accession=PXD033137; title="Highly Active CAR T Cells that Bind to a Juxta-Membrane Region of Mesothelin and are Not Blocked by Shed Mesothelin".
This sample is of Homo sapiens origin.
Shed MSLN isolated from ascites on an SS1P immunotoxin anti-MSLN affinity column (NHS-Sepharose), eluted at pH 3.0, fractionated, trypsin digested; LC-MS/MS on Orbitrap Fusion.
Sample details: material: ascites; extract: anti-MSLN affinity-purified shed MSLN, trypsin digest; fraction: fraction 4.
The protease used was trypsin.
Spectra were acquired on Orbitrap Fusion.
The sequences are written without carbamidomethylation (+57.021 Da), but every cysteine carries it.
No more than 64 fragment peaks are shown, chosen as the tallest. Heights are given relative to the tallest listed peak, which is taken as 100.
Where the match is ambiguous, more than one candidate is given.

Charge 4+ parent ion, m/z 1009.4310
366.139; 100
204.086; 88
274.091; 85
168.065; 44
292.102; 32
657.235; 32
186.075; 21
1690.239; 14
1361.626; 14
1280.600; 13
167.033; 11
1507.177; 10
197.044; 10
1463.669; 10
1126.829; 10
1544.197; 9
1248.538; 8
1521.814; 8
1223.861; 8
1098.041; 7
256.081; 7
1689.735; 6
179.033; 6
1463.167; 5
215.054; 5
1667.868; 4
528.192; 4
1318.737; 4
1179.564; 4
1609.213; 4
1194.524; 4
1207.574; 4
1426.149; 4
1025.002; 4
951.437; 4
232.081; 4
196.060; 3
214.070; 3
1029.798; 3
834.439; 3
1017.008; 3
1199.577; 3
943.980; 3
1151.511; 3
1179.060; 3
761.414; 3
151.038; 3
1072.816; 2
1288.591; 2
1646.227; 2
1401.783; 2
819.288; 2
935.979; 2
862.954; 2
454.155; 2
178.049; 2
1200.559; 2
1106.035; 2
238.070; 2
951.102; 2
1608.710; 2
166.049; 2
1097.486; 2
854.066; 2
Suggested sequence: unassigned